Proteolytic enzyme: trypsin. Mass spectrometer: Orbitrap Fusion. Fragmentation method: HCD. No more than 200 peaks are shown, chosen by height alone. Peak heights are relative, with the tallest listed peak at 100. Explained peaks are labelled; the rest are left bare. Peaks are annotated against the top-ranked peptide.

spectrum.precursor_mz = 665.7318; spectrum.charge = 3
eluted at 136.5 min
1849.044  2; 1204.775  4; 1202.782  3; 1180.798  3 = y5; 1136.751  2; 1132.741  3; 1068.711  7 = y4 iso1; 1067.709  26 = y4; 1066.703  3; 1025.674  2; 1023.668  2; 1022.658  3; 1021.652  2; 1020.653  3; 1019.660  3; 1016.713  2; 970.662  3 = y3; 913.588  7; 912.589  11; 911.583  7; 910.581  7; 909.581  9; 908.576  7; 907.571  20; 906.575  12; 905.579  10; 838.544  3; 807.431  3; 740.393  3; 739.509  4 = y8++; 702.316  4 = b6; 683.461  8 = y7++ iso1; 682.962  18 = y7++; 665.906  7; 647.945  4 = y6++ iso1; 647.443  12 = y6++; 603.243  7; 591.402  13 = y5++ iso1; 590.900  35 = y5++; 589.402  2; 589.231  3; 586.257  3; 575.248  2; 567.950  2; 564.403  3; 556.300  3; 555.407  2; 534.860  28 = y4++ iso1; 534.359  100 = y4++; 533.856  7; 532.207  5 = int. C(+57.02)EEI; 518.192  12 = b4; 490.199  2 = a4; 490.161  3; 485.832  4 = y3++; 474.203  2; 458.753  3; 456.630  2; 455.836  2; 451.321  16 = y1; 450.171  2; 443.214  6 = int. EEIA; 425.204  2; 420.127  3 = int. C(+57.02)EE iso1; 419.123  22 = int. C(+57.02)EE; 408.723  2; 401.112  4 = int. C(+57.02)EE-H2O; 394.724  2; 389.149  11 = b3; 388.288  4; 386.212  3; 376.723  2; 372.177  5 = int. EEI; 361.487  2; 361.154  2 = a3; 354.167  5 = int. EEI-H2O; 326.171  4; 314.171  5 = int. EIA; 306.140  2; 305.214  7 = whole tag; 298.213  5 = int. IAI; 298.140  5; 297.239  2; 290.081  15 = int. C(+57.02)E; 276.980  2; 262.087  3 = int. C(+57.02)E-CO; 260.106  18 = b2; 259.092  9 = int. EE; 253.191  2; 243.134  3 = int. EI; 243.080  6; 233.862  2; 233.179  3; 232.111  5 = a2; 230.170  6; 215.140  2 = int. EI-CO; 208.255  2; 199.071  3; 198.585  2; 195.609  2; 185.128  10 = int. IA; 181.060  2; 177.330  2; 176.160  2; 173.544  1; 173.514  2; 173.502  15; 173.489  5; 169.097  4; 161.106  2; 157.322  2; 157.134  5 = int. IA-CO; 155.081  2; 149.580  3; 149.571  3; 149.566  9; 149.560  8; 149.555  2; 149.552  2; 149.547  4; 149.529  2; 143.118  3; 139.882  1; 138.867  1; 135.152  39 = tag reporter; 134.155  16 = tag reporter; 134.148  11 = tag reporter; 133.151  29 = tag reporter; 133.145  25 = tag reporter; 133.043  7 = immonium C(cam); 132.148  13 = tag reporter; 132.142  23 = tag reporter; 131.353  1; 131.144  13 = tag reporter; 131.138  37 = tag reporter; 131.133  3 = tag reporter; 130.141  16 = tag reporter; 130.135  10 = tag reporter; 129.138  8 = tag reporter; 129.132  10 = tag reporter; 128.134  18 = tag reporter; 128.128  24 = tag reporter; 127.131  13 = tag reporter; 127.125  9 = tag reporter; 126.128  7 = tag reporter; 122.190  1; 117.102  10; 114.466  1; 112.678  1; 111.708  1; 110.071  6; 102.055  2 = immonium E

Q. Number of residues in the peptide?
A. The peptide is 12 residues long.

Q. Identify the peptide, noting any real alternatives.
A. VC(+57.02)EEIAIIPSK(+304.21)K(+304.21)
Match confidence: firm, 99%

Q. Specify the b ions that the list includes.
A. b2, b3, b4 and b6.

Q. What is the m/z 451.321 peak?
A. m/z 451.321 is due to y1, that is, the last residue (K), charge 1+.